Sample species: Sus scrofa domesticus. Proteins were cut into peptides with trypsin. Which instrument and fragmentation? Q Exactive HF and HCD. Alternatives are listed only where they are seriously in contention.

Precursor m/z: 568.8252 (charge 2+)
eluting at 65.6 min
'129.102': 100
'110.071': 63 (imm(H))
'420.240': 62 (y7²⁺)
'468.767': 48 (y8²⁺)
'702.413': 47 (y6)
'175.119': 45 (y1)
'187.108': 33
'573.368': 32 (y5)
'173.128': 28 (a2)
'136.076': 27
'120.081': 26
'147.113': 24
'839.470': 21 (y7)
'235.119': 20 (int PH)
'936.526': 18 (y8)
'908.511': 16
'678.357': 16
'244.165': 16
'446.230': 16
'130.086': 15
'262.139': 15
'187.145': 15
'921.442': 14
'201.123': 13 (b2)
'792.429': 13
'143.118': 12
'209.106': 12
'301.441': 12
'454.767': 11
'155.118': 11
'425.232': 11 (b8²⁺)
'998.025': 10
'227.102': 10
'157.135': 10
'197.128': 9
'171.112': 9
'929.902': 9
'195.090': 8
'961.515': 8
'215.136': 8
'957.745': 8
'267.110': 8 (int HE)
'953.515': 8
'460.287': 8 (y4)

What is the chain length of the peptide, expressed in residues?
Residues: 10.

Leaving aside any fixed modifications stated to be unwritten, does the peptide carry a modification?
None.

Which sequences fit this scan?
  LSPHELTALR | near certain, 99%

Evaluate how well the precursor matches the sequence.
+0.8 ppm, based on a calculated m/z of 568.8248.